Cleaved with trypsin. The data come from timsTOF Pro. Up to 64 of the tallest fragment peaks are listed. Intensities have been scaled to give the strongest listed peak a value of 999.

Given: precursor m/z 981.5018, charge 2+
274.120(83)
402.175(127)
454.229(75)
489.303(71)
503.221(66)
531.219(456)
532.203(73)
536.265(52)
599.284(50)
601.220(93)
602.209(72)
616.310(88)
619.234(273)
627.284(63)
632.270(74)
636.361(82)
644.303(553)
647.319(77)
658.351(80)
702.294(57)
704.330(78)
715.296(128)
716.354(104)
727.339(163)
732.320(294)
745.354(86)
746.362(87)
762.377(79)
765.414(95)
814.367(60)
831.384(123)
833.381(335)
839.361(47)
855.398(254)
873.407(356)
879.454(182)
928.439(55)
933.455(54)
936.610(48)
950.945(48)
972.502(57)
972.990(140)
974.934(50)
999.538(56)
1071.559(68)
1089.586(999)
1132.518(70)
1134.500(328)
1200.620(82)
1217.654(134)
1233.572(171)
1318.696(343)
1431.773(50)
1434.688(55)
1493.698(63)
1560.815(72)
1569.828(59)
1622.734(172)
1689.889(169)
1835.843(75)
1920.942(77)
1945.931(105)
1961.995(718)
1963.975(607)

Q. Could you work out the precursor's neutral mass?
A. Applying (m/z − 1.00728) × 2 yields 1960.989 Da.

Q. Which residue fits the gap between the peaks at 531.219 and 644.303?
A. The spacing comes out at 113.084. That corresponds to leucine or isoleucine (L/I), residue mass 113.084.

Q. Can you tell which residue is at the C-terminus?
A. Residue: lysine (K).

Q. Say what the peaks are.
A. 274.12 is b2, 402.18 is b3, 454.23 is PLNE internal, 489.30 is y4, 503.22 is a4, 531.22 is b4, 616.31 is a5, 627.28 is b5-17, 636.36 is y5, 644.30 is b5, 727.34 is b6-18, 745.35 is b6, 765.41 is y6, 855.40 is b7-18, 873.41 is b7, 879.45 is y7, 972.50 is prec-18(2+), 972.99 is prec-17(2+), 1071.56 is y9-18, 1089.59 is y9, 1200.62 is y10-17, 1217.65 is y10, 1318.70 is y11, 1431.77 is y12, 1560.82 is y13, 1962.00 is prec

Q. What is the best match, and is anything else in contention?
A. C(cam)LQEITQPLNEFLTQK
Conf.: 99%

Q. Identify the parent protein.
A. Serotransferrin (LOC113115492, A0A6P6R004, Carassius auratus), residues 630 to 645.

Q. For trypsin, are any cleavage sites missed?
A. No.

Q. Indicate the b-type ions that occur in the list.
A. b2, b3, b4, b5, b6 and b7.